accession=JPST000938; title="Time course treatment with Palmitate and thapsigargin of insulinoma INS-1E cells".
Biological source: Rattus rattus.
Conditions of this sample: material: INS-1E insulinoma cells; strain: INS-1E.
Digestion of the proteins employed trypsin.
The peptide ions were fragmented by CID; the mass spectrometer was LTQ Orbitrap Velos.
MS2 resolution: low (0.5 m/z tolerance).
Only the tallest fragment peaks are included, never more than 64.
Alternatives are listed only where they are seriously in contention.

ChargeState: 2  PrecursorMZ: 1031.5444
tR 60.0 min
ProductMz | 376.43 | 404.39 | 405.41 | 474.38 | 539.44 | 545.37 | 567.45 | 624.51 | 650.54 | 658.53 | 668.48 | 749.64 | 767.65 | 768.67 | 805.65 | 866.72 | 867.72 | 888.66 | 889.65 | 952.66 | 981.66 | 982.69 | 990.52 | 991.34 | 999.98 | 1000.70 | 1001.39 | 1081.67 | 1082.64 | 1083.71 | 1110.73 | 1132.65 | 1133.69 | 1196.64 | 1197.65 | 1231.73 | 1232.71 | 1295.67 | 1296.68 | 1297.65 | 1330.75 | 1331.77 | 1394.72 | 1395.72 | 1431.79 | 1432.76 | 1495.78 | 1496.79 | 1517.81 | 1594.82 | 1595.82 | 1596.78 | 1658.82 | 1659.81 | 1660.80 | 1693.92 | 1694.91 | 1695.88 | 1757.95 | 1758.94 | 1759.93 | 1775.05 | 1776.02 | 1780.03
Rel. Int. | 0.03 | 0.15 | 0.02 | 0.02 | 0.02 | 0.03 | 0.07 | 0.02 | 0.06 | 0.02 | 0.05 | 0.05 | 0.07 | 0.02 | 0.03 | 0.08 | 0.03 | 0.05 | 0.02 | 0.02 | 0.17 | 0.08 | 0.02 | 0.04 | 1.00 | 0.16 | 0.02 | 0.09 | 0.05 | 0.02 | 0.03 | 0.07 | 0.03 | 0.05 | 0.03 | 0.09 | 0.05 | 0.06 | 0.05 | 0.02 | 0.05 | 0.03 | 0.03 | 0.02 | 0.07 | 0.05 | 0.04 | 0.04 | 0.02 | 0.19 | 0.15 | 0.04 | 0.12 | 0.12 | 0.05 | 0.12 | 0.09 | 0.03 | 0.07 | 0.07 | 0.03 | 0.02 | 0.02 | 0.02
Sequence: [iTRAQ8plex]-VYTVVDEM[Oxidation]FLAGEIR
Confidence: 99%
Modifications: an iTRAQ 8-plex tag on the N-terminus and oxidation on M8; Formula: C86[13C]7H148N21[15N]O28S; Theoretical neutral mass: 2061.0759 Da; Cleavages seen: 12 of 14; Protein match: AP-2 complex subunit sigma (Ap2s1, P62744); Residues: 110-124
What each peak is:
b6+: 981.66
b1+: 404.39
y14+ isotope: 1659.81
y14+: 1658.82
y9+: 1081.67
b5+: 866.72
b6+ isotope: 982.69
b13-NH3+ isotope: 1758.94
b4+: 767.65
b2+: 567.45
b13-NH3+: 1757.95
y11+: 1295.67
b3-H2O+: 650.54
b4-H2O+: 749.64
y9+ isotope: 1082.64
y10+: 1196.64
y11+ isotope: 1296.68
b3+: 668.48
y13+ isotope: 1496.79
y13+: 1495.78
b7+: 1110.73
y10+ isotope: 1197.65
y7+: 805.65
y5+: 545.37
y12+: 1394.72
b5+ isotope: 867.72
a1+: 376.43
y4+: 474.38
y12+ isotope: 1395.72
b4+ isotope: 768.67
y8+: 952.66
b13+ isotope: 1776.02
b1+ isotope: 405.41
y6+: 658.53
b10+: 1517.81
b13+: 1775.05
a2+: 539.44